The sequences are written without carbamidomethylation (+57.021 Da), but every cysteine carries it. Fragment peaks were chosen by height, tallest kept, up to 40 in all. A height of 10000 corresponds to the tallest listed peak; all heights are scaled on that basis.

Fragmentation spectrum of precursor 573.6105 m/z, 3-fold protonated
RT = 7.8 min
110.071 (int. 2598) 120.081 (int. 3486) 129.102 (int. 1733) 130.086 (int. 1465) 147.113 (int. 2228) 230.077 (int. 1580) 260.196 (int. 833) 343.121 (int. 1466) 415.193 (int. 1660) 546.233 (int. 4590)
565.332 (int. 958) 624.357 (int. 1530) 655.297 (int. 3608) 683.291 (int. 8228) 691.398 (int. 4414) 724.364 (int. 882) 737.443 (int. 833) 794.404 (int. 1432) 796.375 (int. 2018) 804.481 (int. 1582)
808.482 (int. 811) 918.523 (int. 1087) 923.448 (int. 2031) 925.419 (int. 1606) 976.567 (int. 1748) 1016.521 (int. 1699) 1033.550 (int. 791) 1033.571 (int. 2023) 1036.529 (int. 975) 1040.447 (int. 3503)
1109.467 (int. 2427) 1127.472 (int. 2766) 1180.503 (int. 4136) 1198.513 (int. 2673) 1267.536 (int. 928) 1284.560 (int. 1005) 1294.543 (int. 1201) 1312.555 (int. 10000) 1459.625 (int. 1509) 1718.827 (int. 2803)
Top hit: REEMHLEDSANFIK (prob. 99%)
Backbone bonds with an ion: 11 of 13; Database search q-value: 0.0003; Neutral mass: 1717.810 Da; Order not shown by the fragments: R1-E3
Ion assignments: 1312.555 (b11), 683.291 (b5), 546.233 (b4), 1180.503 (b10-H2O), 655.297 (a5), 1040.447 (b8), 120.081 (F immonium), 1127.472 (b9), 1198.513 (b10), 110.071 (H immonium), 1109.467 (b9-H2O), 147.113 (y1), 923.448 (y8), 796.375 (b6), 129.102 (y1-H2O), 415.193 (b3), 925.419 (b7), 1459.625 (b12), 130.086 (y1-NH3), 794.404 (y7), 1294.543 (b11-H2O), 1284.560 (a11), 1036.529 (y9), 260.196 (y2)
Probable co-eluting peptide: LGPAALHALGAR (2+, m/z 573.84): 624.357 (y6), 737.443 (y7), 808.482 (y8), 976.567 (y10)

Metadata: The peptides come from proteins digested with trypsin. MS used: Orbitrap Fusion Lumos.